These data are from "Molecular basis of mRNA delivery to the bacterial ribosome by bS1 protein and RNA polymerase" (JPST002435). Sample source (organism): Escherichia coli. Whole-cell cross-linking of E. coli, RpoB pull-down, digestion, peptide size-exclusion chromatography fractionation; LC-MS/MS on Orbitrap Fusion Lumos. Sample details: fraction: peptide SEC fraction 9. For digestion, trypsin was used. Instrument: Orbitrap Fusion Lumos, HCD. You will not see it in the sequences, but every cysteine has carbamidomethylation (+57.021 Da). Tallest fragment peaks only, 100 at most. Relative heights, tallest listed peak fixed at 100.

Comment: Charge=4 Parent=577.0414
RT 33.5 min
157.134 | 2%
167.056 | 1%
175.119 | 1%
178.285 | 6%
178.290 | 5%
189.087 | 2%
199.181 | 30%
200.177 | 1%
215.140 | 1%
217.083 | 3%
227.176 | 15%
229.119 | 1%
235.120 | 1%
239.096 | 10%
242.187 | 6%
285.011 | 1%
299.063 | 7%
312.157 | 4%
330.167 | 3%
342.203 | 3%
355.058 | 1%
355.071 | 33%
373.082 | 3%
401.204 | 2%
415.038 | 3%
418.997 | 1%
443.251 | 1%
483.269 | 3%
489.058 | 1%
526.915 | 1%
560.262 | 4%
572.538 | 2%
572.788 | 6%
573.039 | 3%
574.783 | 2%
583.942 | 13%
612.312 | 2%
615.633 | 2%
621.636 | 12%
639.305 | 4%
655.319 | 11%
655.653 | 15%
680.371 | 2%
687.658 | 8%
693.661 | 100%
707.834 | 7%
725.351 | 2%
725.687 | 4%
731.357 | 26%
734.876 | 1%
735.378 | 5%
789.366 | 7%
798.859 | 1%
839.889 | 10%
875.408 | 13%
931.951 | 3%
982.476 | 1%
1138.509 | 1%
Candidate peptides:
* ILDTLATYHEQHRDEPGPGR	confident, 99%
Formula: C99H153N31O33 | Calculated mass: 2304.1247 Da | Precursor error: +5.1 ppm | Share of listed intensity explained: 73% | Bond coverage: 13 of 19 | Protein match: Selenocysteine-specific elongation factor (selB, P14081) | Organism: Escherichia coli | Precursor neutral mass: 2304.136 Da | Order not shown by the fragments: Q11-D14, P16-G19
Marked peaks: 175.12 = y1, 483.27 = y5, 612.31 = y6, 574.78 = y10++, 639.31 = y11++, 707.83 = y12++, 789.37 = y13++, 839.89 = y14++, 560.26 = y14+++, 875.41 = y15++, 583.94 = y15+++, 931.95 = y16++, 621.64 = y16+++, 982.48 = y17++, 655.32 = y17+++, 693.66 = y18+++, 731.36 = y19+++, 227.18 = b2, 342.20 = b3, 443.25 = b4, 199.18 = a2, 572.54 = precursor-H2O++++, 572.79 = precursor-NH3++++, 189.09 = internal DT-CO, 215.14 = internal TL, 217.08 = internal DT, 229.12 = internal LD, 312.16 = internal LDT-H2O, 330.17 = internal LDT, 401.20 = internal DTLA, 573.04 = precursor-NH3++++ isotope, 655.65 = y17+++ isotope